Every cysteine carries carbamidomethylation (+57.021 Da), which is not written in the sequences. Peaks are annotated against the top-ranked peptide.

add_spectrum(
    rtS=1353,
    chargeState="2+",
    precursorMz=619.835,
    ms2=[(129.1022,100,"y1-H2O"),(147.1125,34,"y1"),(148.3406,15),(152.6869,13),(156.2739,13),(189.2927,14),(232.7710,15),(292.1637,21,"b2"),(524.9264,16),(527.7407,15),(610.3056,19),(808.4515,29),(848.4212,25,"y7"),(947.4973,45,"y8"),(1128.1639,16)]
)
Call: YKVTDKEIDK (fairly confident)
Modifications: none
Chemical formula: C55H91N13O19
Taxon: Bacillus atrophaeus
Precursor neutral mass: 1237.655 Da
Order taken from the database: Y1-K2, T4-D9

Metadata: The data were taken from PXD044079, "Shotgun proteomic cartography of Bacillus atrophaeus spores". Organism of origin: Bacillus atrophaeus ATCC 9372. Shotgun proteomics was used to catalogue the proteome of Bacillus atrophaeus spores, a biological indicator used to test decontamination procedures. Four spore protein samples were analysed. Experimental condition: strain: ATCC 9372; material: spores; extract: SDS-PAGE single band, trypsin digest. Proteins were cut into peptides with trypsin. Run on Q Exactive HF.